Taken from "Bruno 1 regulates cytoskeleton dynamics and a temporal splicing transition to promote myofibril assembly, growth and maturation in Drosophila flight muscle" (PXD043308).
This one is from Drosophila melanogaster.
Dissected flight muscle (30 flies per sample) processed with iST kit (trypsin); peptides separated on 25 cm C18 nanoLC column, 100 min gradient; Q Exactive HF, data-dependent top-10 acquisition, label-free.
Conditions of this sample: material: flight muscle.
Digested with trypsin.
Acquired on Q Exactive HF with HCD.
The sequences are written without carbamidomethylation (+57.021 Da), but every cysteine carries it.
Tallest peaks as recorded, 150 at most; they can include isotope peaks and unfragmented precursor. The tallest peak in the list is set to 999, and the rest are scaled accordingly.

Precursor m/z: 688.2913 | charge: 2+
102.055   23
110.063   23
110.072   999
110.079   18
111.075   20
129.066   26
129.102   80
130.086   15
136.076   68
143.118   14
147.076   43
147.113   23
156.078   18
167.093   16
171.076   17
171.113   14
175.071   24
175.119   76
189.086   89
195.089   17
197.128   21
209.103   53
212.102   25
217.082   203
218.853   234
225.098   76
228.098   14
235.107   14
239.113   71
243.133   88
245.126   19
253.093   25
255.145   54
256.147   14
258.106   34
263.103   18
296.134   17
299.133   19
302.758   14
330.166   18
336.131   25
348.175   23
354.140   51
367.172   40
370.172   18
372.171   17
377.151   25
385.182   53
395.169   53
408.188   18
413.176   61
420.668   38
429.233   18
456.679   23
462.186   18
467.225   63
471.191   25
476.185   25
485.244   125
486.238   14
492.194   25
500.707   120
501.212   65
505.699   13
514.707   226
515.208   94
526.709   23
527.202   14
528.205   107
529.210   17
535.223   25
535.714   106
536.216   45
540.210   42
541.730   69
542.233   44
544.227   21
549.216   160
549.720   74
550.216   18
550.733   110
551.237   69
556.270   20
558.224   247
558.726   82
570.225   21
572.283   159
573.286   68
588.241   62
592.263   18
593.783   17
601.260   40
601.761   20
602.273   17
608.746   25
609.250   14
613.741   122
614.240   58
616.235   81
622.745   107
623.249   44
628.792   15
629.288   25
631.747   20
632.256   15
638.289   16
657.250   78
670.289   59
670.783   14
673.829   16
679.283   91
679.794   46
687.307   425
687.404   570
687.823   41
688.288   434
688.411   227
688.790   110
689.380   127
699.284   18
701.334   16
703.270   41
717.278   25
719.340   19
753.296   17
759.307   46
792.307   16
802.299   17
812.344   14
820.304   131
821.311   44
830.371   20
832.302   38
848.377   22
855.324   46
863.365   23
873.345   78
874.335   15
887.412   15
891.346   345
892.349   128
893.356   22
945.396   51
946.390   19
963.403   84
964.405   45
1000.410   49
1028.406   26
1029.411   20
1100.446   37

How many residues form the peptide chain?
The peptide is 12 residues long.

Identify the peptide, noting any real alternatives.
* SSTHDEYAHSEL	0.99

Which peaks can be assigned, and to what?
102.06 is E immonium, 110.07 is H immonium, 111.08 is H immonium isotope, 136.08 is Y immonium, 147.08 is a2, 171.08 is internal ST-H2O, 175.07 is b2, 189.09 is internal ST, 209.10 is internal AH, 217.08 is internal SE, 225.10 is internal HS, 235.11 is internal YA, 239.11 is internal TH, 243.13 is y2-H2O, 253.09 is internal HD, 258.11 is b3-H2O, 296.13 is internal AHS, 330.17 is y3-H2O, 336.13 is internal THD-H2O, 348.18 is y3, 354.14 is internal THD, 385.18 is a4, 395.17 is b4-H2O, 413.18 is b4, 467.23 is y4-H2O, 485.24 is y4, 501.21 is internal EYAH, 505.70 is b9-H2O++, 514.71 is b9++, 515.21 is b9++ isotope, 528.21 is b5, 529.21 is b5 isotope, 541.73 is y9-H2O++, 542.23 is y9-H2O++ isotope, 549.22 is b10-H2O++, 549.72 is b10-H2O++ isotope, 550.22 is b10-H2O++ 2nd isotope, 550.73 is y9++, 551.24 is y9++ isotope, 556.27 is y5, 558.22 is b10++, 558.73 is b10++ isotope, 592.26 is y10-H2O++, 601.26 is y10++, 601.76 is y10++ isotope, 613.74 is b11-H2O++, 614.24 is b11-H2O++ isotope, 622.75 is b11++, 623.25 is b11++ isotope, 657.25 is b6, 679.28 is p-H2O++, 688.29 is p++, 688.79 is p++ isotope, 701.33 is y6-H2O, 719.34 is y6, 802.30 is b7-H2O, 820.30 is b7, 821.31 is b7 isotope, 830.37 is y7-H2O, 848.38 is y7, 873.35 is b8-H2O, 891.35 is b8, 892.35 is b8 isotope, 893.36 is b8 2nd isotope, 945.40 is y8-H2O, 963.40 is y8, 964.41 is y8 isotope, 1000.41 is a9, 1028.41 is b9, 1029.41 is b9 isotope, 1100.45 is y9